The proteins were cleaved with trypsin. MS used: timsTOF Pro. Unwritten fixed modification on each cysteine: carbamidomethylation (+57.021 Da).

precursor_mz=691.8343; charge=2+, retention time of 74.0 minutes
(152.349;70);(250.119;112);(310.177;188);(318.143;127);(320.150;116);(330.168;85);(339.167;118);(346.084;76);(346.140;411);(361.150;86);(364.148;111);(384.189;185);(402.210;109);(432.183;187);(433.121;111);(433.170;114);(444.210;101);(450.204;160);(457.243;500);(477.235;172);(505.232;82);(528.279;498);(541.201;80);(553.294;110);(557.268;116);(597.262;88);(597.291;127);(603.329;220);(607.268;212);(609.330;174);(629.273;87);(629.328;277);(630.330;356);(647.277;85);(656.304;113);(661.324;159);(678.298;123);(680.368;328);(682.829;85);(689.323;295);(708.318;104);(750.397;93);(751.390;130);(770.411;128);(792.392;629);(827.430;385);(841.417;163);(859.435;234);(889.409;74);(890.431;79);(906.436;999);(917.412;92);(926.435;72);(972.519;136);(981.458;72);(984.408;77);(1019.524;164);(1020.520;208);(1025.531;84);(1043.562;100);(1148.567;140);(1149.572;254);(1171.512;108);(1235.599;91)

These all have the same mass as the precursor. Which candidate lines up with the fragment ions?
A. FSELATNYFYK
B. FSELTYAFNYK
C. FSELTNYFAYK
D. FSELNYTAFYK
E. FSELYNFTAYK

Candidate D.

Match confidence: confident
Ion assignments:
- y(2), 310.177
- y(3), 457.243
- y(4), 528.279
- y(5), 629.328
- y(6), 792.392
- y(7), 906.436
- y(8), 1019.524
- y(9), 1148.567
- y(10), 1235.599
- b(3), 364.148
- b(4), 477.235
- b(8), 926.435
- y(7)-NH3, 889.409
- b(3)-H2O, 346.140
- prec-H2O^2, 682.829
- int(SEL), 330.168
- int(SELN), 444.210
- y(8) M+1, 1020.520